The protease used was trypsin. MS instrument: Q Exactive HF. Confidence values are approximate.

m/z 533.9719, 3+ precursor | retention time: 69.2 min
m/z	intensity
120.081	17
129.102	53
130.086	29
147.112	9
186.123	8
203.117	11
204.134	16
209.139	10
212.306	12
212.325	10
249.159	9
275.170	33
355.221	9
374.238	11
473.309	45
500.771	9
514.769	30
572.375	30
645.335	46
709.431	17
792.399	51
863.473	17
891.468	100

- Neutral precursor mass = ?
  Computed: 1598.894 Da. Method: (m/z − 1.00728) × 3.

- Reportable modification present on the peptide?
  None to report.

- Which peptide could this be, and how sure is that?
  #1 YIRPDFVHVVVAGK	0.99

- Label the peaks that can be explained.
  120.081 = Imm-F, 129.102 = y1-H2O, 130.086 = y1-NH3, 147.112 = y1, 186.123 = y2-H2O, 204.134 = y2, 249.159 = a2, 275.170 = y3, 355.221 = y7^2, 374.238 = y4, 473.309 = y5, 514.769 = b8^2, 572.375 = y6, 645.335 = b5, 709.431 = y7, 792.399 = b6, 863.473 = a7, 891.468 = b7

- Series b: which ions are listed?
  b5, b6, b7 and b8.

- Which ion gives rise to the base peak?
  At m/z 891.468: b7, corresponding to the first 7 residues (YIRPDFV), charge 1+.